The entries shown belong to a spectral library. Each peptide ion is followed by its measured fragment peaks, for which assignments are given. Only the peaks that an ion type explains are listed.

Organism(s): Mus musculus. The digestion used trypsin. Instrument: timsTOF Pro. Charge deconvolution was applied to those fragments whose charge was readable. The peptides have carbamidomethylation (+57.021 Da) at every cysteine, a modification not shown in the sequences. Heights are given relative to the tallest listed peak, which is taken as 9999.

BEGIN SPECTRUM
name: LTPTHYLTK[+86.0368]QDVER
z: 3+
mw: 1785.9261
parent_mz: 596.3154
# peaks
(215.139 134) <b2>
(518.255 127) <y4>
(646.315 472) <y5>
(826.448 115) <b7>
(860.444 275) <y6>
(927.494 279) <b8>
(961.500 154) <y7>
(1123.615 118) <b9-18>
(1141.631 109) <b9>
(1374.702 126) <y10>
(1384.714 173) <b11>
(1554.792 353) <y12-18>
(1555.779 403) <y12-17>
(1572.801 9999) <y12>
(1673.845 549) <y13>
(1786.934 4201) <prec>
END SPECTRUM
Probability: 90%